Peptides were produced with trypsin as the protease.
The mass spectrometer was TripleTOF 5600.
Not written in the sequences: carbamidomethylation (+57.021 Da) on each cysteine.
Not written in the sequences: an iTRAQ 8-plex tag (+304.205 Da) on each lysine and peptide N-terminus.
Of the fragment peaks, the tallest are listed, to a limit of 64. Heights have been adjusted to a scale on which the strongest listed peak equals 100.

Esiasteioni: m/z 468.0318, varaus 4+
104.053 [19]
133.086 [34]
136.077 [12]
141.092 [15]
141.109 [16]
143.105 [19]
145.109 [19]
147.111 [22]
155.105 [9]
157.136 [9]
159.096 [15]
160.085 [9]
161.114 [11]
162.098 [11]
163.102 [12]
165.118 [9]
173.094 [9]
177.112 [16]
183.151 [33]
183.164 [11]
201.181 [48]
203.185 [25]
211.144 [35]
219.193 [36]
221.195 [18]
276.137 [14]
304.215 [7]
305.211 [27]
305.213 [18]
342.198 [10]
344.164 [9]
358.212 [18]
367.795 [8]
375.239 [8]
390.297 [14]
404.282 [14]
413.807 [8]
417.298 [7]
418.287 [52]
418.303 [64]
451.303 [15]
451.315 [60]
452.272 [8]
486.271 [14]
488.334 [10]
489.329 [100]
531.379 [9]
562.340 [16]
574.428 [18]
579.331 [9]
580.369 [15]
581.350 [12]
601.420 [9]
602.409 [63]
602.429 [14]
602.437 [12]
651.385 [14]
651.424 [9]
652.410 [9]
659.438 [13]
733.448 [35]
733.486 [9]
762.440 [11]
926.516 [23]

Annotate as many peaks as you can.
104.05 imm(M); 305.21 tag ion; 358.21 PLF internal; 390.30 a1; 418.30 b1; 451.32 y1; 489.33 b2; 562.34 y2-H2O; 574.43 a3; 580.37 y2; 602.41 b3; 651.39 y3; 733.45 b4; 762.44 y4-NH3; 926.52 y5

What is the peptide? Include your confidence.
IALMPLFQAEK
Conf.: 99%
Not ruled out: n/a

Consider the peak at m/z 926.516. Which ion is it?
m/z 926.516: y5, the last 5 residues (FQAEK), charge 1+.